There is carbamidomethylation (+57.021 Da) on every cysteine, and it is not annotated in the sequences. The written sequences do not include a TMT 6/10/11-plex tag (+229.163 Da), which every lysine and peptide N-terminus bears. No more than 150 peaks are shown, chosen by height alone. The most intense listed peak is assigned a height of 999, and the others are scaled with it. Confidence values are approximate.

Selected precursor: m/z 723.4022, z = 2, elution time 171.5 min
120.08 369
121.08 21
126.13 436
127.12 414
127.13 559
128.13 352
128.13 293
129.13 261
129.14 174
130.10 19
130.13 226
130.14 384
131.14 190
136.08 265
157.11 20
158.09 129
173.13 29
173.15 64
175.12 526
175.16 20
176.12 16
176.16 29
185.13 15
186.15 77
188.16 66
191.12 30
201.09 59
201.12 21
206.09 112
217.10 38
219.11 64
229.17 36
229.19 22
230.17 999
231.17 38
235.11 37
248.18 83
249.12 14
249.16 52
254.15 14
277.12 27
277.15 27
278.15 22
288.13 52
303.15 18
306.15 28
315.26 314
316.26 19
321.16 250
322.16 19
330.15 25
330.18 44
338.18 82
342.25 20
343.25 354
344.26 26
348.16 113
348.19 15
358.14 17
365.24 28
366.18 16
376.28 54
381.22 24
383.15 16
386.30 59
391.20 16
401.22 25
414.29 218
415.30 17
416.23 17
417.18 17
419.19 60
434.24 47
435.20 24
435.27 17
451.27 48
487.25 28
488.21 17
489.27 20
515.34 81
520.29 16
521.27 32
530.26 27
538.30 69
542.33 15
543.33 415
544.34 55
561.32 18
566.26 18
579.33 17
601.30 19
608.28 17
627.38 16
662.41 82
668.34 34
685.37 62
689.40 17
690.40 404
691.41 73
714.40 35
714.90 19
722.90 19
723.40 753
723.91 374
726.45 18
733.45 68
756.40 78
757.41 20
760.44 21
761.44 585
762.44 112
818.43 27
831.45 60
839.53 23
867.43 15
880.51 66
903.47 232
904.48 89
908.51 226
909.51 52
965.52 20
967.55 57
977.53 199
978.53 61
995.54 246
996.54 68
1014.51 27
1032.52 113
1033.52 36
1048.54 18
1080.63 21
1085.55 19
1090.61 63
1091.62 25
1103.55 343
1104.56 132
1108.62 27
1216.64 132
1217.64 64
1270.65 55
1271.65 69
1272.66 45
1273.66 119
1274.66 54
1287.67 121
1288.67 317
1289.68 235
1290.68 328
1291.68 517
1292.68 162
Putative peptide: LAEFAFSLYR, probability 0.99
Chemical formula: C67[13C]4H105N14[15N]O17
Calculated mass: 1444.7917 Da
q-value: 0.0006
Taxon: Homo sapiens
Termini: one end was not made by the enzyme
Interpreted peaks:
Imm-F: 120.08
Imm-F 13C: 121.08
tag reporter: 126.13
tag reporter: 127.12
tag reporter: 127.13
tag reporter: 128.13
tag reporter: 128.13
tag reporter: 129.13
tag reporter: 129.14
tag reporter: 130.13
tag reporter: 130.14
tag reporter: 131.14
Imm-Y: 136.08
y_1-H2O+: 157.11
y_1-NH3+: 158.09
internal SL-CO: 173.13
y_1+: 175.12
y_1+ 13C: 176.12
internal FA-CO: 191.12
internal AE: 201.09
internal SL: 201.12
internal FS-H2O: 217.10
internal FA: 219.11
cleaved tag: 230.17
cleaved tag 13C: 231.17
internal FS: 235.11
internal EF-CO: 249.12
internal LY-CO: 249.16
internal EF: 277.12
internal LY: 277.15
internal AFS-H2O: 288.13
internal AFS: 306.15
a_1+: 315.26
a_1+ 13C: 316.26
y_2-NH3+: 321.16
y_2-NH3+ 13C: 322.16
internal AEF-H2O: 330.15
internal FSL-H2O: 330.18
y_2+: 338.18
b_1+: 343.25
b_1+ 13C: 344.26
internal AEF: 348.16
internal FSL: 348.19
internal FAF: 366.18
a_2+: 386.30
b_2+: 414.29
b_2+ 13C: 415.30
internal AEFA: 419.19
y_3-NH3+: 434.24
y_3+: 451.27
a_3+: 515.34
y_4-H2O+: 520.29
y_4-NH3+: 521.27
y_4+: 538.30
b_3+: 543.33
b_3+ 13C: 544.34
a_4+: 662.41
y_5-NH3+: 668.34
y_5+: 685.37
b_4+: 690.40
b_4+ 13C: 691.41
parent-H2O++: 714.40
parent-H2O++ 13C: 714.90
parent++: 723.40
parent++ 13C: 723.91
a_5+: 733.45
y_6+: 756.40
y_6+ 13C: 757.41
b_5+: 761.44
b_5+ 13C: 762.44
a_6+: 880.51
y_7+: 903.47
y_7+ 13C: 904.48
b_6+: 908.51
b_6+ 13C: 909.51
a_7+: 967.55
b_7-H2O+: 977.53
b_7-H2O+ 13C: 978.53
b_7+: 995.54
b_7+ 13C: 996.54
y_8-H2O+: 1014.51
y_8+: 1032.52
y_8+ 13C: 1033.52
a_8+: 1080.63
y_9-H2O+: 1085.55
b_8-H2O+: 1090.61
b_8-H2O+ 13C: 1091.62
y_9+: 1103.55
y_9+ 13C: 1104.56
b_8+: 1108.62

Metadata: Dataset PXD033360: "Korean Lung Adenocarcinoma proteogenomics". The sample material stems from Homo sapiens. Sample details: material: lung tissue; clinical group: never-smoker lung adenocarcinoma without EGFR or ALK alteration; extract: tryptic peptides, high-pH reversed-phase fraction, global proteome; fraction: 2. Digestion enzyme: trypsin. Instrument = Q Exactive; fragmentation = HCD.